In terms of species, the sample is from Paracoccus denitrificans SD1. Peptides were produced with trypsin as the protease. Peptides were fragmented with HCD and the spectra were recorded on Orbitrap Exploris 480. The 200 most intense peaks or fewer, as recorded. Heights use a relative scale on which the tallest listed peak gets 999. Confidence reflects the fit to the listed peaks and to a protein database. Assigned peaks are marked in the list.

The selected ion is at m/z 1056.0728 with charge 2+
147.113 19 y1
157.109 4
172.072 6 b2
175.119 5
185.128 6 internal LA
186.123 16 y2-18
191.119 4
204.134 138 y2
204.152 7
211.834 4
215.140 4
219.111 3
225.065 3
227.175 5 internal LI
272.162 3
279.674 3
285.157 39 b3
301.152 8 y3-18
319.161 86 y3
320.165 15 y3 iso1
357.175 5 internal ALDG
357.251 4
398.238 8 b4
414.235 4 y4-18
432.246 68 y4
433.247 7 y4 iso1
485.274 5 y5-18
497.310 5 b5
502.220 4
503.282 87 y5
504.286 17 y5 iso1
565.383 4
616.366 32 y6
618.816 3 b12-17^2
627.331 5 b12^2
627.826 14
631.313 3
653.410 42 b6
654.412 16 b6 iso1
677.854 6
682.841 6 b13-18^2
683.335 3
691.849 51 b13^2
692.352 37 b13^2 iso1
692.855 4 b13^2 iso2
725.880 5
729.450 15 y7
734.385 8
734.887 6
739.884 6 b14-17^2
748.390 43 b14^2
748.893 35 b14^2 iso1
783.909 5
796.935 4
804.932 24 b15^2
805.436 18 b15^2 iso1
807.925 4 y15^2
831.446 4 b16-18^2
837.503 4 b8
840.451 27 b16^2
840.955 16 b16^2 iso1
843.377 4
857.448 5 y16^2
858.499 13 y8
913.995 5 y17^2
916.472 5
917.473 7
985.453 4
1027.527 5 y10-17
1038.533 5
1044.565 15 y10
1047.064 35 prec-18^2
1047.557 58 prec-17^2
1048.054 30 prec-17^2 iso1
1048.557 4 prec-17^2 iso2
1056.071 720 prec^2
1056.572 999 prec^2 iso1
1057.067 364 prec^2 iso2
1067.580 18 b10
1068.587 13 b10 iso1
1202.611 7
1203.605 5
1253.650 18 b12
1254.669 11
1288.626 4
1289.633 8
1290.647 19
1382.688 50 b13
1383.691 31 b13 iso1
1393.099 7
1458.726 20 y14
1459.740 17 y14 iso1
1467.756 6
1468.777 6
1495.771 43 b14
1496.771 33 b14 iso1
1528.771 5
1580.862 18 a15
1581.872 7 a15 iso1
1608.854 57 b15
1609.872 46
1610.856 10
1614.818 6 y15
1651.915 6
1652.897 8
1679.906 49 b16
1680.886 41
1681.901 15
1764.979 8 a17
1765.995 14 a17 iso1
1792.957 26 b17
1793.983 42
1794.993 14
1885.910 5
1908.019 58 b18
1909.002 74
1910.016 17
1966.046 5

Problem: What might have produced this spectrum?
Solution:
  GNLIVRPSTEGEELLALDGK (99%)

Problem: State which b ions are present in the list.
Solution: b2, b3, b4, b5, b6, b8, b10, b12, b13, b14, b15, b16, b17 and b18.